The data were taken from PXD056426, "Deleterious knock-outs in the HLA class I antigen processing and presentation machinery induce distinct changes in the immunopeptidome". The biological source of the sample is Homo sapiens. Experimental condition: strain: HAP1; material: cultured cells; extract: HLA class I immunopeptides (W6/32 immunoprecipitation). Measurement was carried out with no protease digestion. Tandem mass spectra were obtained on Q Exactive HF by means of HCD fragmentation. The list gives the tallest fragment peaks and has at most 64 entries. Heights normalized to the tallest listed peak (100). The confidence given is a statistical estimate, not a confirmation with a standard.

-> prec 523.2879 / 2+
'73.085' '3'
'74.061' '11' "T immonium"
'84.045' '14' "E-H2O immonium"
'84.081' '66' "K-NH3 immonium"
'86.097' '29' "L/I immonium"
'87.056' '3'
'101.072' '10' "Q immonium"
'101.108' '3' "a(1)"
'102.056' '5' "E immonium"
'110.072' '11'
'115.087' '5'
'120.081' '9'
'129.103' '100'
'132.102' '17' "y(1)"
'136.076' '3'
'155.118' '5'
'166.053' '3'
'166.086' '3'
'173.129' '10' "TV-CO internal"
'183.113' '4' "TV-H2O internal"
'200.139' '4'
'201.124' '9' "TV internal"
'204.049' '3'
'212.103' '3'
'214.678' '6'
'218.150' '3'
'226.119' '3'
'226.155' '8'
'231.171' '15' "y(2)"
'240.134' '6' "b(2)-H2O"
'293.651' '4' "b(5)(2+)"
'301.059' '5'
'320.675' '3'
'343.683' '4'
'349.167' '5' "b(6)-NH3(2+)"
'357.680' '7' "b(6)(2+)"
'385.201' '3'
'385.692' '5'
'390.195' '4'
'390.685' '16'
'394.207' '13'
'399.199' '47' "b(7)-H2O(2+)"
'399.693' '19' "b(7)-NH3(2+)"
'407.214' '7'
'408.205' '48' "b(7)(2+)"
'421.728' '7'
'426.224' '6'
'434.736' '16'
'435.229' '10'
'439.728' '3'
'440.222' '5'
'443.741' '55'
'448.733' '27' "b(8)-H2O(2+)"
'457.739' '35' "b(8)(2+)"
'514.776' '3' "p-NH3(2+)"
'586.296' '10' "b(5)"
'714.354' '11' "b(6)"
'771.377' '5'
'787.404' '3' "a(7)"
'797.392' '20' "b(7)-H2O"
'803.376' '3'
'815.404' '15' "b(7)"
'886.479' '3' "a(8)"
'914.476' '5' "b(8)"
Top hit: KERGDQTVL (prob. 65%) or KDRADQTVL (prob. 30%)
The evidence is split between these peptides.
Measured neutral mass: 1044.561 Da